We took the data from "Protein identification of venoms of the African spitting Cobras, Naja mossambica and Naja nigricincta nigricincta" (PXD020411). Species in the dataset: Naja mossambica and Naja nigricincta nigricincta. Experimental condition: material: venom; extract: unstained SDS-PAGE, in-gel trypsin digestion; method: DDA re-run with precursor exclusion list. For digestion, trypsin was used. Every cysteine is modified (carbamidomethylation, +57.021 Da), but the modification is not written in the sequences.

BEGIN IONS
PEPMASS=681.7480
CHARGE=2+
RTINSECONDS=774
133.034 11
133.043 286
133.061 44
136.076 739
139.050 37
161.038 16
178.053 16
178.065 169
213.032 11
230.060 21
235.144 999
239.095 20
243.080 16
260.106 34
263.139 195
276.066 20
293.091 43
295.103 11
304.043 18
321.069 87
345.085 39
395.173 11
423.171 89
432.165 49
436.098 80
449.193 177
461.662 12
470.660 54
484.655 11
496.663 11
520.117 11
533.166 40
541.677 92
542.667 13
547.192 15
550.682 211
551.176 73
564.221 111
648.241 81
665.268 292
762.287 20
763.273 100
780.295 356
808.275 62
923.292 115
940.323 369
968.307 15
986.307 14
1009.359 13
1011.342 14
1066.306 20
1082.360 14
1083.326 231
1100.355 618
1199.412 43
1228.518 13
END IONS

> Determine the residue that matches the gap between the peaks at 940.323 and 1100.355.
A residue mass of 160.031, that of cysteine (C) with carbamidomethylation, matches the observed gap of 160.032.

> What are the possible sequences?
YVCCN[Deamidated]TDRCN, probability 0.99

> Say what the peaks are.
133.043 immonium C(cam), 133.061 y1, 136.076 immonium Y, 235.144 a2, 260.106 VC internal, 263.139 b2, 276.066 y2-NH3, 293.091 y2, 321.069 CC internal, 395.173 a3, 423.171 b3, 432.165 y3-NH3, 436.098 CCN[Deamidated] internal, 449.193 y3, 461.662 y7-H2O^2+, 541.677 y8-H2O^2+, 547.192 y4-NH3, 550.682 y8^2+, 564.221 y4, 648.241 y5-NH3, 665.268 y5, 762.287 y6-H2O, 763.273 y6-NH3, 780.295 y6, 923.292 y7-NH3, 940.323 y7, 1083.326 y8-NH3, 1100.355 y8, 1199.412 y9

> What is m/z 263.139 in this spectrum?
Ion: b2. m/z: 263.139. Corresponds to the first 2 residues (YV), charge 1+.

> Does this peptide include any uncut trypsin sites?
1, after R8.

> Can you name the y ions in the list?
y1, y2, y3, y4, y5, y6, y7, y8 and y9.

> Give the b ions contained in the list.
b2 and b3.